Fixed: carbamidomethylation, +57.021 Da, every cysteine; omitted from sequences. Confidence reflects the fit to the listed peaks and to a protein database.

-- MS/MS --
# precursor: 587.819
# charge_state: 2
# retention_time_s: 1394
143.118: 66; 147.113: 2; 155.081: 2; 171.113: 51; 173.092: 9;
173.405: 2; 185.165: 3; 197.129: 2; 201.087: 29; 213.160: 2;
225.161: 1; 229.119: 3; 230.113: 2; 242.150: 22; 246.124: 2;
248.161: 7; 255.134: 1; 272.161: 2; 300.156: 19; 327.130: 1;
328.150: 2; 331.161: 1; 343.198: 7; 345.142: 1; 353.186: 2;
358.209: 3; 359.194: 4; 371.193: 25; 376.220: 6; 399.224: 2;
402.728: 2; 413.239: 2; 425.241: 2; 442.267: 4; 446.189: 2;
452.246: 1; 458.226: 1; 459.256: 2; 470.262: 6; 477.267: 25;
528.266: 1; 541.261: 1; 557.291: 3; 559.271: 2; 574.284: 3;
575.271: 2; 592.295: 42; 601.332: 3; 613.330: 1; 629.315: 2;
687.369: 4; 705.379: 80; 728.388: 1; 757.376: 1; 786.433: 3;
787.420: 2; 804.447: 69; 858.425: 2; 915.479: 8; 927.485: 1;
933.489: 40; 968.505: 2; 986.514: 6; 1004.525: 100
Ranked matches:
1. AVAEVIDTQTK | 99%
Modified residues: none
Elemental formula: C50H87N13O19
Matched intensity: 94%
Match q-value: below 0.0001
Protein match: Uncharacterized protein (FEAC_09450, A0A0D8FVC6)
Precursor neutral mass: 1173.623 Da
Cleavage: one end was not made by the enzyme
Order not fixed by the main ion series: A1-V2
Interpreted peaks:
143.118: a2+
147.113: y1+
171.113: b2+
173.092: int AE-CO
185.165: int VI-CO
201.087: int AE
213.160: int VI
229.119: int EV
230.113: int TQ
242.150: b3+
248.161: y2+
300.156: int VAE
327.130: int DTQ-H2O
331.161: int TQT
343.198: a4+
345.142: int DTQ
358.209: y3-H2O+
359.194: y3-NH3+
371.193: b4+
376.220: y3+
399.224: int VAEV
402.728: y7++
413.239: int AEVI
442.267: a5+
446.189: int DTQT
458.226: int IDTQ
459.256: y4-H2O+
470.262: b5+
477.267: y4+
574.284: y5-H2O+
575.271: y5-NH3+
592.295: y5+
687.369: y6-H2O+
705.379: y6+
786.433: y7-H2O+
787.420: y7-NH3+
804.447: y7+
915.479: y8-H2O+
927.485: b9+
933.489: y8+
986.514: y9-H2O+
1004.525: y9+

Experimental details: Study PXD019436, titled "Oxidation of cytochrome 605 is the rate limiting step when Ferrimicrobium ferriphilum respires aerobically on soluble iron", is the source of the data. The sample under study is from Ferrimicrobium acidiphilum DSM 19497. Cleaved with trypsin. Spectra were recorded on Orbitrap Fusion using HCD fragmentation.